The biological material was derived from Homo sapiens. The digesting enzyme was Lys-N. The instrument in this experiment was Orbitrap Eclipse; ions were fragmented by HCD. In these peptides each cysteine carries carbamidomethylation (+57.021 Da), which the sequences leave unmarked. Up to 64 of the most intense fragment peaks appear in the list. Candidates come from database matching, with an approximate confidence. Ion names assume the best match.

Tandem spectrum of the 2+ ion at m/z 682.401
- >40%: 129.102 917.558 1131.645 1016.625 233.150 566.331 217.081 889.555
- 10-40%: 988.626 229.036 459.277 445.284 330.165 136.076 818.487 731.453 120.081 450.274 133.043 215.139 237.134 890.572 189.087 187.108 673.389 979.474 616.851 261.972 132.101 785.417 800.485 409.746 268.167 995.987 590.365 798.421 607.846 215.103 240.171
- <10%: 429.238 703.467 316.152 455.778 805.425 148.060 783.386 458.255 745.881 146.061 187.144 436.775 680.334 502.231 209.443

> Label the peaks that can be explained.
ion	m/z
y1 +L	132.101
y2 +T	233.150
b6	731.453
b7 +S	818.487
b7++	409.746
b8 +V	917.558
b8++	459.277
b9 +V	1016.625
b10 +D	1131.645
b10++	566.331
b11++ +T	616.851
y2-H2O	215.139
y3-H2O	330.165
y4-H2O	429.238
b7-H2O	800.485
b8-H2O++	450.274
b11-H2O++	607.846
a8	889.555
a9	988.626
parent-H2O++	673.389
int(SV)	187.108
int(DT-CO)	189.087
int(VD)	215.103
int(DT)	217.081
int(VDT)	316.152
imm(Y)	136.076

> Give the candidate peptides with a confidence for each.
KRLGYISVVDTL
Est. probability: 99%
Alternatives: -